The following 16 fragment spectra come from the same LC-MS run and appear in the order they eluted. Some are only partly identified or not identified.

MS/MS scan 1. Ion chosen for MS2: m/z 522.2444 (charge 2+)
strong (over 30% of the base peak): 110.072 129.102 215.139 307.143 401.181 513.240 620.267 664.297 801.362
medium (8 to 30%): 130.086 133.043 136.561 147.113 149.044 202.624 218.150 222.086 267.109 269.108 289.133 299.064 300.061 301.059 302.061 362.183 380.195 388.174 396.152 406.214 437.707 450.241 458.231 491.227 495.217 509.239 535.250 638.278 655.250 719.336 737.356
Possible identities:
  ELHEQ(deam)VC(cam)K 0.99
Precursor error: -1.1 ppm
Intensity explained: 82%
Bond coverage: 6 of 7
Order not shown by the fragments: E1-L2
Matched peaks: imm(H) = 110.072, y1-H2O = 129.102, y1-NH3 = 130.086, imm(C(cam)) = 133.043, y1 = 147.113, a2 = 215.139, int HE = 267.109, y2-H2O = 289.133, y2 = 307.143, b3-H2O = 362.183, b3 = 380.195, int HEQ(deam) = 396.152, y6^2 = 401.181, y3 = 406.214, b4-H2O = 491.227, int HEQ(deam)V = 495.217, b4 = 509.239, precursor-H2O^2 = 513.240, y4 = 535.250, b5-H2O = 620.267, b5 = 638.278, y5 = 664.297, b6-H2O = 719.336, b6 = 737.356, y6 = 801.362

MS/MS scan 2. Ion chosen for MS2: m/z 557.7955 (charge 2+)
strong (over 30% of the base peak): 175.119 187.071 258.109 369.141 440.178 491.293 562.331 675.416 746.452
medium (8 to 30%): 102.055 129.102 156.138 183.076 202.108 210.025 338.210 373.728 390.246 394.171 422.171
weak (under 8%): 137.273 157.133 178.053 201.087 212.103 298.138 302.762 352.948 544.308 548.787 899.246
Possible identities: unassigned

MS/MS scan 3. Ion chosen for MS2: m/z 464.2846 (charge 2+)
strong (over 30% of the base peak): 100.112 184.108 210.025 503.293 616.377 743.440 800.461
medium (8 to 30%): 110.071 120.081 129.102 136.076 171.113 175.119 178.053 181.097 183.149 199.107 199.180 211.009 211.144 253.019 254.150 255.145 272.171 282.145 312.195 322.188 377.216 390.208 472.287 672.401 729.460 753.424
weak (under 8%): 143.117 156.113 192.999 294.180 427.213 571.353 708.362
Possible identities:
  TPIIIGSAR 0.99
Precursor error: -0.3 ppm
Intensity explained: 28%
Bond coverage: 5 of 8
Order not shown by the fragments: T1-P2, G6-A8
Matched peaks: a2 = 171.113, y1 = 175.119, b2-H2O = 181.097, b2 = 199.107, b3-H2O = 294.180, b3 = 312.195, y4 = 390.208, y5 = 503.293, y6 = 616.377, y7 = 729.460

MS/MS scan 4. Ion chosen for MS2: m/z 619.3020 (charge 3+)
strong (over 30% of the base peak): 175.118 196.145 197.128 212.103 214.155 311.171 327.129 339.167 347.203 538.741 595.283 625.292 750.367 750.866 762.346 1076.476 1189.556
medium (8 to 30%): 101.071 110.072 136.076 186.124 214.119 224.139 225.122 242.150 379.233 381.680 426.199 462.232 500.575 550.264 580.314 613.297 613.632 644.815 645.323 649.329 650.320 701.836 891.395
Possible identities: no reliable match

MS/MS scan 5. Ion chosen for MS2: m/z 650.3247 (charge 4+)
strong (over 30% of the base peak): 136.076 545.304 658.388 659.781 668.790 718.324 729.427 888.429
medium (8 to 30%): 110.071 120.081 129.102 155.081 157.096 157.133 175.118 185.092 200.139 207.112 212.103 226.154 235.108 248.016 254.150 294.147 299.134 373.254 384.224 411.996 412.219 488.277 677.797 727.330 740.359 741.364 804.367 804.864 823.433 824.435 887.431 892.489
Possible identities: no confident match

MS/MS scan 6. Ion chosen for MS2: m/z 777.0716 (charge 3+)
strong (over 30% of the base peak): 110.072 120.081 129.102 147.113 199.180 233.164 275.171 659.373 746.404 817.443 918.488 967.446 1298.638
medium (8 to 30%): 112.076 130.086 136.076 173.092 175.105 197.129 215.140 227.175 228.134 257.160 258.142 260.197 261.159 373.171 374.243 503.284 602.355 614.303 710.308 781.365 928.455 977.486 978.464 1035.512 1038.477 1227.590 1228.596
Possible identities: no confident match

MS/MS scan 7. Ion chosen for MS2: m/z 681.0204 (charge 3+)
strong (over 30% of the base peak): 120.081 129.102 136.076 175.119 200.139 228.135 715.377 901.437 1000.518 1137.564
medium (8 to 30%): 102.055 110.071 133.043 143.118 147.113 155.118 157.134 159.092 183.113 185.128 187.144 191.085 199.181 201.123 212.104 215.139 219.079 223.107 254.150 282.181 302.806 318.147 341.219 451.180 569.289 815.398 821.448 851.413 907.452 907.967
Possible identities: none found

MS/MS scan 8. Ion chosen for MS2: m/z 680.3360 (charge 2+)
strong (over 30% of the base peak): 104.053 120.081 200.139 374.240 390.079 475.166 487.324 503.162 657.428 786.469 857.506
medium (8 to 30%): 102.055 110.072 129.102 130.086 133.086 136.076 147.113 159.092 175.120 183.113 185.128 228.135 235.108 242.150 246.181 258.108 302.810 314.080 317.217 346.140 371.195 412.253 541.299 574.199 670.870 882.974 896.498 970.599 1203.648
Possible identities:
  C(pyrocam)DMIAEGIIGAVK 0.70
Matched peaks: imm(E) = 102.055, imm(M) = 104.053, y1-H2O = 129.102, y1-NH3 = 130.086, y1 = 147.113, int IA = 185.128, int GAV = 228.135, int IGA = 242.150, y2 = 246.181, int AEG = 258.108, y3 = 317.217, int IAEG = 371.195, y4 = 374.240, b3 = 390.079, a4 = 475.166, y5 = 487.324, b4 = 503.162, b5 = 574.199, y7 = 657.428, y8 = 786.469, y9 = 857.506, y10 = 970.599

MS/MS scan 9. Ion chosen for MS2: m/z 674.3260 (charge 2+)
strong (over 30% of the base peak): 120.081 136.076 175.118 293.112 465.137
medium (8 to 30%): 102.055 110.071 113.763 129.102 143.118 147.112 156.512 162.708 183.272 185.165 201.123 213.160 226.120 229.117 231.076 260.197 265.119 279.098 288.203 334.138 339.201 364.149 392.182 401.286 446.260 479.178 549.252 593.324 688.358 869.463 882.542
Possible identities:
  (fo)-TYADYLFADLK 0.85
Precursor error: -1.5 ppm
Intensity explained: 60%
Bond coverage: 7 of 10
Order not shown by the fragments: T1-Y2, Y5-L6, A8-D9
Matched peaks: a1 = 102.055, imm(F) = 120.081, y1-H2O = 129.102, imm(Y) = 136.076, y1 = 147.112, int DL-CO = 201.123, int DL = 229.117, y2 = 260.197, a2 = 265.119, int DY = 279.098, b2 = 293.112, int FAD = 334.138, b3 = 364.149, int DYL = 392.182, y4 = 446.260, b4 = 479.178, y5 = 593.324, y7 = 869.463

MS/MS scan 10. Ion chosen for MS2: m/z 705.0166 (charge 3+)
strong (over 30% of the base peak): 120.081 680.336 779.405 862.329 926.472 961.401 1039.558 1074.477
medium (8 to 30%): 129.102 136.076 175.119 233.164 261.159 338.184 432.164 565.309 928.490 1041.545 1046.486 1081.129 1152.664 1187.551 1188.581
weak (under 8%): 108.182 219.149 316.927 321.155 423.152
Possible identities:
  (fo)-FRDEGNDVLLFVDNIYR 0.70
Matched peaks: imm(F) = 120.081, imm(Y) = 136.076, y1 = 175.119, int LF-CO = 233.164, int LF = 261.159, y2-NH3 = 321.155, y2 = 338.184, b7-NH3^2 = 423.152, y4 = 565.309, y5 = 680.336, y6 = 779.405, b7 = 862.329, y7 = 926.472, b8 = 961.401, y8 = 1039.558, a9 = 1046.486, b9 = 1074.477

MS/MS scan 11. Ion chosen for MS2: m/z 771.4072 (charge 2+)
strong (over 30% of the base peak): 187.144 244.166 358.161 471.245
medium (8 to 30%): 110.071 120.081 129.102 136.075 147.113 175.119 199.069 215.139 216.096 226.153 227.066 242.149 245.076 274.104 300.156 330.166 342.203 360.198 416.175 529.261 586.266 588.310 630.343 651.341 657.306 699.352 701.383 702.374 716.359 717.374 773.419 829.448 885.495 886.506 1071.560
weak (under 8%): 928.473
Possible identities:
  (fo)-SELIDAIAASADIPK 0.90
Precursor error: +0.9 ppm
Intensity explained: 63%
Bond coverage: 9 of 14
Order not shown by the fragments: S1-E2, I7-A8, S10-I13
Matched peaks: y1-H2O = 129.102, y1 = 147.113, y2-H2O = 226.153, b2-H2O = 227.066, y2 = 244.166, b2 = 245.076, int SAD = 274.104, int IDA = 300.156, a3 = 330.166, int LID = 342.203, b3 = 358.161, b4 = 471.245, b5 = 586.266, y6 = 630.343, b6 = 657.306, y7 = 701.383, y9 = 885.495, y9 M+1 = 886.506, y11 = 1071.560

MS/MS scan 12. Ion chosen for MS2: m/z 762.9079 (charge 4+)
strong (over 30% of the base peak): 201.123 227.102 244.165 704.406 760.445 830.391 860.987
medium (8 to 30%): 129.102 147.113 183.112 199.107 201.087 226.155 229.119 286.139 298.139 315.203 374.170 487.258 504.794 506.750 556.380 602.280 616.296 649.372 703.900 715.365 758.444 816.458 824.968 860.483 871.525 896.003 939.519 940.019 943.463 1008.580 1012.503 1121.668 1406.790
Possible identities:
  DLPEFIEVDLAN(deam)AEIGTIVHLSDIKAPK 0.75
Matched peaks: y1-H2O = 129.102, y1 = 147.113, int PE-CO = 199.107, int AE = 201.087, a2 = 201.123, y2-H2O = 226.155, int PE = 227.102, b2 = 229.119, y2 = 244.165, y3 = 315.203, int PEF = 374.170, int LPEF = 487.258, y9^2 = 504.794, y5 = 556.380, b5 = 602.280, int PEFIE = 616.296, b6 = 715.365, y7 = 758.444, y23^3 = 816.458, y8 = 871.525, y18^2 = 939.519, y18^2 M+1 = 940.019, y9 = 1008.580

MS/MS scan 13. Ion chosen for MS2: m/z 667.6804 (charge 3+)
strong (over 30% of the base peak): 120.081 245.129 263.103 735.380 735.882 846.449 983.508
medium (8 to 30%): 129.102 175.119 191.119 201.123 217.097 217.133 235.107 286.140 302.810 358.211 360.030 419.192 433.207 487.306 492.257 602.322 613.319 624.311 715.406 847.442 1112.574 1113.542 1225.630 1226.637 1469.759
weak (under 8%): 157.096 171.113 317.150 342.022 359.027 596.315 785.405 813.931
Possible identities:
  FN(deam)IGVPFLEHMLDQIAR 0.90
Precursor error: +0.2 ppm
Intensity explained: 78%
Bond coverage: 10 of 16
Order not shown by the fragments: F1-N2, I3-G4, P6-F7, L8-E9, Q14-A16
Matched peaks: imm(F) = 120.081, int GV-CO = 129.102, int GV = 157.096, int IG = 171.113, y1 = 175.119, int PF-CO = 217.133, a2 = 235.107, int PF = 245.129, b2 = 263.103, int N(deam)IG = 286.140, y6^2 = 358.211, b4 = 433.207, y4 = 487.306, y8^2 = 492.257, y5 = 602.322, y10^2 = 613.319, int PFLEH = 624.311, y6 = 715.406, y12^2 = 735.380, y12^2 M+1 = 735.882, y7 = 846.449, y8 = 983.508, y10 = 1225.630, y10 M+1 = 1226.637, y12 = 1469.759

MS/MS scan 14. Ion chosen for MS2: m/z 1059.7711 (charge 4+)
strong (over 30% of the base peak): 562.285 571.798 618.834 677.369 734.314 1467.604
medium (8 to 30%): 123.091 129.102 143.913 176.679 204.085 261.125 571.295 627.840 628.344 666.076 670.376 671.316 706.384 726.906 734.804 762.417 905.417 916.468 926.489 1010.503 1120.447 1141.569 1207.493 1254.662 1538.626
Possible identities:
  KLEENGALANTIIVAASASESAALQ(deam)FLAPYSGC(cam)TMGEFFR 0.30
  KLEENGALANTIIVAASASESAALQFLAPYSGC(cam)TMGEFFR at M+1 0.25
The extra dalton could be deamidation or an isotope peak.
Matched peaks (first sequence): b11-H2O^2 = 562.285, b11^2 = 571.295, b11^2 M+1 = 571.798, b12-H2O^2 = 618.834, b12^2 = 627.840, b12^2 M+1 = 628.344, b9 = 926.489, b11 = 1141.569, b12 = 1254.662

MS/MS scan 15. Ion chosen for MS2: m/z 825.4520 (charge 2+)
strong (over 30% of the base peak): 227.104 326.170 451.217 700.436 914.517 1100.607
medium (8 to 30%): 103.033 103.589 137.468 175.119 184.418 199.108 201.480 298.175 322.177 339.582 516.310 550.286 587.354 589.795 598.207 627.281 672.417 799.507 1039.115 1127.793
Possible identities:
  (pyro)-ELPEVWDVLAEVIR 0.75
Matched peaks: y1 = 175.119, int PE-CO = 199.108, int PE = 227.104, b3 = 322.177, int PEV = 326.170, b4 = 451.217, y4 = 516.310, b5 = 550.286, y5 = 587.354, int PEVWD = 627.281, y6 = 700.436, y7 = 799.507, y8 = 914.517, y9 = 1100.607

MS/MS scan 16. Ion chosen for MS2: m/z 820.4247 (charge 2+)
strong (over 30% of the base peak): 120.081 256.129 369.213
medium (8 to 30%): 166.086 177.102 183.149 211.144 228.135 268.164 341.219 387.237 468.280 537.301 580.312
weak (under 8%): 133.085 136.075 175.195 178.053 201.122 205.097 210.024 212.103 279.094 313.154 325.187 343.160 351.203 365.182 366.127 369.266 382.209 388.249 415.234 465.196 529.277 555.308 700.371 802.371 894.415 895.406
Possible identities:
  (fo)-NLLVSYDINPLGFF 0.90
Precursor error: +3.3 ppm
Intensity explained: 89%
Bond coverage: 7 of 13
Order not shown by the fragments: N1-L2, Y6-N9, P10-G12
Matched peaks: imm(F) = 120.081, imm(Y) = 136.075, y1 = 166.086, int GF-CO = 177.102, int PL-CO = 183.149, int GF = 205.097, int PL = 211.144, int NP = 212.103, a2 = 228.135, b2 = 256.129, int PLG = 268.164, y2 = 313.154, int INP = 325.187, a3 = 341.219, int DIN = 343.160, b3-H2O = 351.203, int SYD = 366.127, b3 = 369.213, int NPLG = 382.209, int PLGF = 415.234, int VSYD = 465.196, b4 = 468.280, b5-H2O = 537.301, b5 = 555.308, y5 = 580.312, b6-H2O = 700.371

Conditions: Digest: trypsin.